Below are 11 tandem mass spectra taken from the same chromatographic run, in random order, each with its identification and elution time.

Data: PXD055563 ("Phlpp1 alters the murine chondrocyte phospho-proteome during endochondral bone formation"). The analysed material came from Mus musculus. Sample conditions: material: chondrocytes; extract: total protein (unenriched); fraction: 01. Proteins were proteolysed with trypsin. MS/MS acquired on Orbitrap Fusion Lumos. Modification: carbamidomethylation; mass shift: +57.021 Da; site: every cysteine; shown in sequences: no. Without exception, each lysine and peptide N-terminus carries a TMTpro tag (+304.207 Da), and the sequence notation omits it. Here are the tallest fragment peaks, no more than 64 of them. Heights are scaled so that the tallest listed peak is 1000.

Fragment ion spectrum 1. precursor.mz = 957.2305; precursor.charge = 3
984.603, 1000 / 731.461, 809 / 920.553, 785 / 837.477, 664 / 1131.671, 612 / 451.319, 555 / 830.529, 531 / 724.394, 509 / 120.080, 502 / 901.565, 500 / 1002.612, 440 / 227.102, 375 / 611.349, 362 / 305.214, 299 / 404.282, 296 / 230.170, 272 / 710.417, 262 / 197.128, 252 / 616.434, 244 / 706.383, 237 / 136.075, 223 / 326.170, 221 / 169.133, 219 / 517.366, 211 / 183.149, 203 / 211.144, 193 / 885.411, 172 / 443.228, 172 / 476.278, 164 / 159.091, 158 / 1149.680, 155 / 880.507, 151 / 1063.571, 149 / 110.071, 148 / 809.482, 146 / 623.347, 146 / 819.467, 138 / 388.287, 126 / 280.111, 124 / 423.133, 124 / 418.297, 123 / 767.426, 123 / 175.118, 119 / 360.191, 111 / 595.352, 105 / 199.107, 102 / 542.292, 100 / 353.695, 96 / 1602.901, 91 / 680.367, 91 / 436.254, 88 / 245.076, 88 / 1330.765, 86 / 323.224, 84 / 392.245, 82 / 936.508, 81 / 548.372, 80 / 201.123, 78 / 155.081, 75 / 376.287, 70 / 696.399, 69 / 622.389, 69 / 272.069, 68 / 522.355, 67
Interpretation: VLVDVATFPVYTVGAIPIVCK 99%
Assignments: {"imm. F": 120.08, "imm. Y": 136.08, "internal PV-CO": 169.13, "internal IP-CO": 183.15, "internal PV": 197.13, "internal TV": 201.12, "internal IP": 211.14, "intact tag": 305.21, "internal PVY": 360.19, "a1": 376.29, "b1": 404.28, "y1": 451.32, "b2": 517.37, "y2": 611.35, "b3": 616.43, "y3": 710.42, "b4": 731.46, "b5": 830.53, "b6": 901.57, "y5": 920.55, "b7-H2O": 984.60, "b7": 1002.61, "b8-H2O": 1131.67, "b8": 1149.68}
Retention time: 129.0 min

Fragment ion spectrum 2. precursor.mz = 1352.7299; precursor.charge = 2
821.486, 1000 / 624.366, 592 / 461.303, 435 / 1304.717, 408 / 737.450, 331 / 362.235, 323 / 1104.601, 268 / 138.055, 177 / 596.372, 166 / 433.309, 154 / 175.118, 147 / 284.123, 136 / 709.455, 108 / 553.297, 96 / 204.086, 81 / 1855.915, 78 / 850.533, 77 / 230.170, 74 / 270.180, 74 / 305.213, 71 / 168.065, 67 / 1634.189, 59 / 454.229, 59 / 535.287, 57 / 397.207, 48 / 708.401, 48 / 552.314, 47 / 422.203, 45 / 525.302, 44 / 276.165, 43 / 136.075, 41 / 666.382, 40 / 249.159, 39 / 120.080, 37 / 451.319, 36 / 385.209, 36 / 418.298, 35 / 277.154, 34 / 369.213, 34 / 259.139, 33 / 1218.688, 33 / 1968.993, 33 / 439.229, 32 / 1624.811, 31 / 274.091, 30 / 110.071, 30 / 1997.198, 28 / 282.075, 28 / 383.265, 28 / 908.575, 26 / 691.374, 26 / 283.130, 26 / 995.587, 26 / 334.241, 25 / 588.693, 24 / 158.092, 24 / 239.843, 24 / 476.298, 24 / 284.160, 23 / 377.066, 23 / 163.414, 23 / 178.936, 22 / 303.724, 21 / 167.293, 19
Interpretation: GVYIIGSSGFDSIPADLGVLYTR 99%
Assignments: {"imm. F": 120.08, "imm. Y": 136.08, "y1-NH3": 158.09, "y1": 175.12, "internal YI-CO": 249.16, "y2-NH3": 259.14, "internal LGV": 270.18, "y2": 276.17, "internal YI": 277.15, "internal PAD": 284.12, "intact tag": 305.21, "a1": 334.24, "b1": 362.24, "internal SIPA": 369.21, "internal LGVL": 383.27, "internal DLGV": 385.21, "internal IPAD": 397.21, "y3-NH3": 422.20, "a2": 433.31, "y3": 439.23, "internal PADLG": 454.23, "b2": 461.30, "y4-NH3": 535.29, "y4": 552.31, "internal PADLGV": 553.30, "a3": 596.37, "b3": 624.37, "y6-NH3": 691.37, "y6": 708.40, "a4": 709.46, "b4": 737.45, "y7": 821.49, "b5": 850.53, "y10": 1104.60, "y12": 1304.72}
Retention time: 124.3 min

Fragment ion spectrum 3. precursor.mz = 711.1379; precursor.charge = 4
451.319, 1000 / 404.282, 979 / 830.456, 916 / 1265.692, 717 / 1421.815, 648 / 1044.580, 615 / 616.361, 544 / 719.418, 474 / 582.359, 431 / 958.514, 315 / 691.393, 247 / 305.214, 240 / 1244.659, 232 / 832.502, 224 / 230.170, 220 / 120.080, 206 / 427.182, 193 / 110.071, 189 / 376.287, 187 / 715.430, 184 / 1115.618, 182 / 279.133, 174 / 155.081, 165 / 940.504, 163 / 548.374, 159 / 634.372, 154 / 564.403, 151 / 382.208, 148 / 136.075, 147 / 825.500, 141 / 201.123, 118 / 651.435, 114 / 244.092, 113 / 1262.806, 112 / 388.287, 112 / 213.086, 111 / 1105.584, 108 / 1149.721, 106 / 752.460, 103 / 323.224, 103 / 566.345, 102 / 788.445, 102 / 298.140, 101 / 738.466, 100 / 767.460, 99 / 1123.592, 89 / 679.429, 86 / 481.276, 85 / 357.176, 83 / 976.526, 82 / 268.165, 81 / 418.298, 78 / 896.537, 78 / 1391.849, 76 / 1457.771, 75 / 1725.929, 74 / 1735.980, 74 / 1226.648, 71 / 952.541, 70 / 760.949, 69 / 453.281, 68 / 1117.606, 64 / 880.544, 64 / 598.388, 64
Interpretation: VPDVDISSPGINVEAPDIHMK 99%
Assignments: {"imm. H": 110.07, "internal PG": 155.08, "internal IS": 201.12, "internal PD": 213.09, "internal PGI": 268.17, "internal EAP": 298.14, "intact tag": 305.21, "a1": 376.29, "internal PGIN": 382.21, "b1": 404.28, "internal PDVD": 427.18, "y1": 451.32, "internal PGINV": 481.28, "y2": 582.36, "b3": 616.36, "b4": 715.43, "y3": 719.42, "b5": 830.46, "y4": 832.50, "y6": 1044.58, "y7": 1115.62, "b8": 1117.61, "y8-H2O": 1226.65, "y8": 1244.66, "y10": 1457.77}
Retention time: 99.4 min

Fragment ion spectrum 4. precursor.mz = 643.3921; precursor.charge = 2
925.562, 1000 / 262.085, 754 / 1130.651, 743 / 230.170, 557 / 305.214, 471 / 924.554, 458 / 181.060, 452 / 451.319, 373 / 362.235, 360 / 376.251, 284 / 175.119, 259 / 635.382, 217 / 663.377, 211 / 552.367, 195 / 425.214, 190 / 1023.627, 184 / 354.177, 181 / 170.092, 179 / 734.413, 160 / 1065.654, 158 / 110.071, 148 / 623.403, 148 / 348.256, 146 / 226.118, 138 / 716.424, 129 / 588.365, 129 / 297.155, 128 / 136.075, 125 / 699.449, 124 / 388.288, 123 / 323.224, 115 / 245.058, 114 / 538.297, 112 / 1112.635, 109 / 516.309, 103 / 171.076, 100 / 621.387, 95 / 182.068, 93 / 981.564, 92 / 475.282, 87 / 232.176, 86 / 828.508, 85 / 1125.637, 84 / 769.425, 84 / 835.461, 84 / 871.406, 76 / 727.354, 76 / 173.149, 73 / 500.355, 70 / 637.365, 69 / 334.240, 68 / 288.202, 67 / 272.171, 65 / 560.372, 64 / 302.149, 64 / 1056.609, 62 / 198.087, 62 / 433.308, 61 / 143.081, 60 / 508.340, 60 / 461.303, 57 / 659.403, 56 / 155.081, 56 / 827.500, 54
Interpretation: GPGFATK 99%
Assignments: {"intact tag": 305.21, "a1": 334.24, "b1": 362.24, "y1-H2O": 433.31, "y1": 451.32, "b3": 516.31, "y2": 552.37, "y3": 623.40, "a4": 635.38, "b4": 663.38, "b5": 734.41, "y5": 827.50, "b6": 835.46, "y6": 924.55}
Retention time: 58.4 min

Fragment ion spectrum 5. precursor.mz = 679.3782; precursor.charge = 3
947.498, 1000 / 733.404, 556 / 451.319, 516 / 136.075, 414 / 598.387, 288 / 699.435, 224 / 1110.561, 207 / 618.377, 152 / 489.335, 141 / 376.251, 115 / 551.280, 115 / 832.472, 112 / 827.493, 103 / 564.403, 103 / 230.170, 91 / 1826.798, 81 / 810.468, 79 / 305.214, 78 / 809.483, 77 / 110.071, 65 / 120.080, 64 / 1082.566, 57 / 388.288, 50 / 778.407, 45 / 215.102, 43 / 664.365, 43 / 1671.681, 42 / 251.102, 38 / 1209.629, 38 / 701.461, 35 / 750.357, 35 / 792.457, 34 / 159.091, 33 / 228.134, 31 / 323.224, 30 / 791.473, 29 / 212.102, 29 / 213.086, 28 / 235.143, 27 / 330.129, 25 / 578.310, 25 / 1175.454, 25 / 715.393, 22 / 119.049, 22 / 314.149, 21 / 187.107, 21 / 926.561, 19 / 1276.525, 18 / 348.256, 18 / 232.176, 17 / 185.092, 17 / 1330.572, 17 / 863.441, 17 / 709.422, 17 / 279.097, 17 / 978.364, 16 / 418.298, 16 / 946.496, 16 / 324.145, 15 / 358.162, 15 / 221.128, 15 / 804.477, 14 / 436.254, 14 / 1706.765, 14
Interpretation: ALEDVDYVQTFK 99%
Assignments: {"imm. F": 120.08, "imm. Y": 136.08, "internal DV-CO": 187.11, "internal DV": 215.10, "internal VQ": 228.13, "internal DY-CO": 251.10, "internal DY": 279.10, "intact tag": 305.21, "internal DVD": 330.13, "a1": 348.26, "internal LED": 358.16, "b1": 376.25, "y1": 451.32, "b2": 489.34, "y2": 598.39, "b3": 618.38, "y3": 699.44, "b4-H2O": 715.39, "b4": 733.40, "a5": 804.48, "y4-H2O": 809.48, "y4-NH3": 810.47, "y4": 827.49, "b5": 832.47, "y5": 926.56, "b6": 947.50, "a7": 1082.57, "b7": 1110.56, "b8": 1209.63}
Retention time: 97.7 min

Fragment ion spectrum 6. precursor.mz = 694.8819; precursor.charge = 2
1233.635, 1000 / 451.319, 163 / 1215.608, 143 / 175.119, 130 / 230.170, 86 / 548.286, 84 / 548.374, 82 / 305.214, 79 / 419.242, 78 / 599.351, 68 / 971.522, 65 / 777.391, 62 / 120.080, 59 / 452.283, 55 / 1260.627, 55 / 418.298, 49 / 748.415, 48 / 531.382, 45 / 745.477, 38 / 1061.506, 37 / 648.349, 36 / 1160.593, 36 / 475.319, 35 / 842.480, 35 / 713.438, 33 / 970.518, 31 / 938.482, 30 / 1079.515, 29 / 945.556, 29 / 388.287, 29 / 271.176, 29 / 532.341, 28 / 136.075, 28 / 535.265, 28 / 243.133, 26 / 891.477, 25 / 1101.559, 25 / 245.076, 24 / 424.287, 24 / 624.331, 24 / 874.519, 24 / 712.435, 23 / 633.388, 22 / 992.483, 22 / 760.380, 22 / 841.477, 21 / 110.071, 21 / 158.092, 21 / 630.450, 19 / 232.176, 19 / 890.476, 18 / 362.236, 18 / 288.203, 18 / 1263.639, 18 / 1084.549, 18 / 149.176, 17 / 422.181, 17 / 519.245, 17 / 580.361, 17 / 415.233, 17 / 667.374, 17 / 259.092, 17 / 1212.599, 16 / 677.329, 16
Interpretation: FFIEEMIR 99%
Assignments: {"imm. F": 120.08, "y1-NH3": 158.09, "y1": 175.12, "y2-NH3": 271.18, "y2": 288.20, "intact tag": 305.21, "y3": 419.24, "a1": 424.29, "b1": 452.28, "y4": 548.29, "b2": 599.35, "y5": 677.33, "b3": 712.44, "b4": 841.48, "b5": 970.52, "b6": 1101.56}
Retention time: 113.3 min

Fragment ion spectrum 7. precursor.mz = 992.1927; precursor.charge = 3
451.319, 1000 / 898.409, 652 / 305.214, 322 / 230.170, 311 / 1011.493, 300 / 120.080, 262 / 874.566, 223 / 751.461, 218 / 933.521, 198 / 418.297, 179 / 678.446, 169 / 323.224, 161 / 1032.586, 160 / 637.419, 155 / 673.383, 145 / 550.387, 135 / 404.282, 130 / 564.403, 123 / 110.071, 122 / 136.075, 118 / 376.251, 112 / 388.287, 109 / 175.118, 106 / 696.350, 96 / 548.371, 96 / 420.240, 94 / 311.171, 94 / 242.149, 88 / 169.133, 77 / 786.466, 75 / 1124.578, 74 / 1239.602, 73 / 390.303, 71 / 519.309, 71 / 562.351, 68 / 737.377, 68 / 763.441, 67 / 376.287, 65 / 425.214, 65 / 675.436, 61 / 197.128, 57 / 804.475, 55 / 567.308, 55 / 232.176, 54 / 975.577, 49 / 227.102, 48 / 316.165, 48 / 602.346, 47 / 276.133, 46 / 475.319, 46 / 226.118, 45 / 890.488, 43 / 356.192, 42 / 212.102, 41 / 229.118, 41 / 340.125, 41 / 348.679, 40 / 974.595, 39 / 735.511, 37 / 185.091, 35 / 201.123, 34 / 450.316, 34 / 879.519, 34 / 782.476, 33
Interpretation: DFESDIIDSSALNGGFQPVNIK 99%
Assignments: {"imm. F": 120.08, "internal PV-CO": 169.13, "internal PV": 197.13, "internal DI-CO": 201.12, "internal QP": 226.12, "internal DI": 229.12, "internal FQ": 276.13, "intact tag": 305.21, "internal PVN": 311.17, "internal ALNG": 356.19, "b1": 420.24, "y1": 451.32, "y2": 564.40, "b2": 567.31, "y3": 678.45, "b3": 696.35, "y5": 874.57, "b5": 898.41, "b6": 1011.49, "b7": 1124.58, "b8": 1239.60}
Retention time: 112.8 min

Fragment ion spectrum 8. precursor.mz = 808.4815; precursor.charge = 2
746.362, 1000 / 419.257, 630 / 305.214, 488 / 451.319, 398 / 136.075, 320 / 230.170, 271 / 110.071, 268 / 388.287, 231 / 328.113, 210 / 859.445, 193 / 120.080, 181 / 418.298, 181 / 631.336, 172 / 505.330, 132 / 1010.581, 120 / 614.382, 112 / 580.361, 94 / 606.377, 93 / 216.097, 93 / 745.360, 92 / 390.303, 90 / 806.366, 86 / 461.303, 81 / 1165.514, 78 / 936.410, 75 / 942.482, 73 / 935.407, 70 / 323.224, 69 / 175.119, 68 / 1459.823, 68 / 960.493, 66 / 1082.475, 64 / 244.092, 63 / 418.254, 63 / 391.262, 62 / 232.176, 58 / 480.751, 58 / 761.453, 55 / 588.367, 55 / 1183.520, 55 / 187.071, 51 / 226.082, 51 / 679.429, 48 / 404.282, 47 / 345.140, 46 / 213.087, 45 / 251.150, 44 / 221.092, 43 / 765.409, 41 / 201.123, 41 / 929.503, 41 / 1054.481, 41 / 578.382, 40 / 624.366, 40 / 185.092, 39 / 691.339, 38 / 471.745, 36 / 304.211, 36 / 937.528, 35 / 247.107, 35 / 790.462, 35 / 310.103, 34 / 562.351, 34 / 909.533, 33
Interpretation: LSTPSFVEK 99%
Assignments: {"imm. F": 120.08, "intact tag": 305.21, "a1": 390.30, "b1": 418.30, "y1": 451.32, "b2": 505.33, "y2-H2O": 562.35, "a3": 578.38, "y2": 580.36, "b3-H2O": 588.37, "b3": 606.38, "y3": 679.43, "b5": 790.46, "a6": 909.53, "b6": 937.53, "y6": 1010.58}
Retention time: 84.0 min

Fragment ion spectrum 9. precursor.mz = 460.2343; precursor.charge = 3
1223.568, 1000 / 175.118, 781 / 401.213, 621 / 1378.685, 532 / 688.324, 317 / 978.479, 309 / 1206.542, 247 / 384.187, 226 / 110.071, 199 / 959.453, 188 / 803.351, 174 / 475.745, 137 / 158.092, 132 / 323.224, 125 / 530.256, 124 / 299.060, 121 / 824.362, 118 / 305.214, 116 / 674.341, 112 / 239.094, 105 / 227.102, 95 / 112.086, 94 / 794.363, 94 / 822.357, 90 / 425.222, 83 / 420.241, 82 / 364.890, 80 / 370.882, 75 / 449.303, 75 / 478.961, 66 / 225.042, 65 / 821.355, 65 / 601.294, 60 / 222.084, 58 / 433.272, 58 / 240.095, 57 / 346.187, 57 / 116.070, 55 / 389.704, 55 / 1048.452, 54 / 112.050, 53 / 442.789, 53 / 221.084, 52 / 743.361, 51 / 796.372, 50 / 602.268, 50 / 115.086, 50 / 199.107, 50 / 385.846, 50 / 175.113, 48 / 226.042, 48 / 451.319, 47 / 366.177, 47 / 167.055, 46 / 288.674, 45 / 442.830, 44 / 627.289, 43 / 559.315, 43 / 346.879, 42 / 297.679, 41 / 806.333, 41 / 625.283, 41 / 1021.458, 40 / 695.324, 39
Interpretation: DRDSAEPER 99%
Assignments: {"imm. R-NH3": 112.09, "y1-NH3": 158.09, "y1": 175.12, "internal EP-CO": 199.11, "internal EP": 227.10, "b2^2": 288.67, "intact tag": 305.21, "b3^2": 346.19, "y3-NH3": 384.19, "b4^2": 389.70, "y3": 401.21, "b1": 420.24, "b5^2": 425.22, "y4": 530.26, "b2-NH3": 559.32, "y5": 601.29, "b3-NH3": 674.34, "y6": 688.32, "y7": 803.35, "y8": 959.45, "b6": 978.48, "p": 1378.69}
Retention time: 16.6 min

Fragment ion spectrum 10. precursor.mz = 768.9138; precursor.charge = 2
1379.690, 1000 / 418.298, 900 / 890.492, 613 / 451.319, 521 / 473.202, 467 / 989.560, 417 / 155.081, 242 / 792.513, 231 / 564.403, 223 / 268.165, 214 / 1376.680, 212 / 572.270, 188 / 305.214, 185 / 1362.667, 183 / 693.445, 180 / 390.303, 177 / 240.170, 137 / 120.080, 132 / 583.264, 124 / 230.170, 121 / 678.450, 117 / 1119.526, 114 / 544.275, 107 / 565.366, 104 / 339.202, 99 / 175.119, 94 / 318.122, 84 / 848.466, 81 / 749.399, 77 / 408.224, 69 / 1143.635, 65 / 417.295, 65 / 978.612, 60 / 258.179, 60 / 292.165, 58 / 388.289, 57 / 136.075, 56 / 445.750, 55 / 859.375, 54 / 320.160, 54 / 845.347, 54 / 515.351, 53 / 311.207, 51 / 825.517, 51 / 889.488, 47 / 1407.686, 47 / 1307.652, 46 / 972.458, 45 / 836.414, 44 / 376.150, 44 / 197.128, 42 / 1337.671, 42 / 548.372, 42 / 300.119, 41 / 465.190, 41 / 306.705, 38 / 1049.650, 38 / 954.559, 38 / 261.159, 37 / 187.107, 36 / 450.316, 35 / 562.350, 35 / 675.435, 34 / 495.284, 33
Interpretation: LFIFETFCR 99%
Assignments: {"imm. F": 120.08, "y1": 175.12, "intact tag": 305.21, "y2-NH3": 318.12, "a1": 390.30, "internal FIF": 408.22, "b1": 418.30, "y3-NH3": 465.19, "b2": 565.37, "y4": 583.26, "b3": 678.45, "b4": 825.52, "y6": 859.38, "b5": 954.56, "y7": 972.46, "y8": 1119.53}
Probably co-isolated: LPPYDVPGIASVVELK (3+), giving y1 451.32, b2 515.35, y2 564.40, y3 693.45, y4 792.51, b5 890.49, y6 978.61, b6 989.56, y7 1049.65, b8 1143.64
Retention time: 119.2 min

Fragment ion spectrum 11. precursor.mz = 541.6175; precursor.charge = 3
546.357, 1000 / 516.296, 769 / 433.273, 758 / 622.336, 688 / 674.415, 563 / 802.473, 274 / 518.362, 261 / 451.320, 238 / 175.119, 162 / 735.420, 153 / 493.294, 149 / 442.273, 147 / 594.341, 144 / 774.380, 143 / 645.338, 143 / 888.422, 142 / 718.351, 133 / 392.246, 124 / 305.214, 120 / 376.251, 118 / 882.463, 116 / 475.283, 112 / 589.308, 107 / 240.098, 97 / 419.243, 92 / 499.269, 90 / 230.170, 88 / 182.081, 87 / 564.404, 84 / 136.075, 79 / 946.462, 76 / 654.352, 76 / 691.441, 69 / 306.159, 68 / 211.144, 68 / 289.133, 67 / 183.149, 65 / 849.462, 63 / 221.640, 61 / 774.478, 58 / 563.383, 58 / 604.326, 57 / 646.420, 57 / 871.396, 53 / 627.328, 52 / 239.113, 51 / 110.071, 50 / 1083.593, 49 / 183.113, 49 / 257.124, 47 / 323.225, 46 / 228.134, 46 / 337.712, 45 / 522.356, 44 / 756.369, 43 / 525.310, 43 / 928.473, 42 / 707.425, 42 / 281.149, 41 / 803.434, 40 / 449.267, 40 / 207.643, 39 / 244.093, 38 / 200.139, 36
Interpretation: STELNEEPLMR 99%
Assignments: {"y1": 175.12, "y2-NH3": 289.13, "intact tag": 305.21, "y2": 306.16, "b1": 392.25, "y3": 419.24, "b2-H2O": 475.28, "b2": 493.29, "y4-NH3": 499.27, "y4": 516.30, "a3": 594.34, "b3-H2O": 604.33, "b3": 622.34, "y5-H2O": 627.33, "y5": 645.34, "a4": 707.43, "b4": 735.42, "y6-H2O": 756.37, "y6": 774.38, "b5": 849.46, "y7-NH3": 871.40, "y7": 888.42}
Retention time: 68.0 min